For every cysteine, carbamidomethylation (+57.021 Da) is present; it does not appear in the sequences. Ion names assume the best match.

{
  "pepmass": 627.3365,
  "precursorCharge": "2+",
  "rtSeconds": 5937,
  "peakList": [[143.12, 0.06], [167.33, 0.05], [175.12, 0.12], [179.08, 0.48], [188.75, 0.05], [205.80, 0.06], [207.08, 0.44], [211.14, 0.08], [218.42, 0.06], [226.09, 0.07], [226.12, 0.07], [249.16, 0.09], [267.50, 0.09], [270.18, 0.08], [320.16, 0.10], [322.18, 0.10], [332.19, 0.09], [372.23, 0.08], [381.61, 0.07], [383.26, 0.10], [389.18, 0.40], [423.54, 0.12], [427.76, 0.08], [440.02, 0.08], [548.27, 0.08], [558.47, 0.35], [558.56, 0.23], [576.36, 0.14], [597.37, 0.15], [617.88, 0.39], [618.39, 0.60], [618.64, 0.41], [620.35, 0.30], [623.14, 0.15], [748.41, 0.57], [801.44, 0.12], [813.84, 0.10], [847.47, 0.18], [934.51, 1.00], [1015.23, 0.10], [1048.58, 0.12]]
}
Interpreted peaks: 175.12 -> y1+ +R; 322.18 -> y2+ +F; 620.35 -> y5+ +GQL; 748.41 -> y6+ +Q; 847.47 -> y7+ +V; 934.51 -> y8+ +S; 207.08 -> b1+ +(carb)-Y; 320.16 -> b2+ +L; 389.18 -> b3-H2O+; 179.08 -> a1+
Possible sequences:
1) (carb)-YLSVQGQLFR (prob. 0.99)
PTMs: carbamylation on the N-terminus | Calculated monoisotopic mass: 1252.6564 Da | Precursor error: +1.6 ppm | Explained intensity: 46% | Source protein: Mitochondrial carrier homolog 1 (MTCH1, Q9NZJ7) | Location: 362-371 | Protein's organism: Homo sapiens | Measured neutral mass: 1252.658 Da | Order taken from the database: G6-L8

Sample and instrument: The sample derives from Homo sapiens. Experimental condition: strain: NB4; material: cells; medium: RPMI-1640; method: label-free nanoLC-MS/MS, Q Exactive, Top10 HCD. Enzyme: trypsin. Fragmentation = HCD.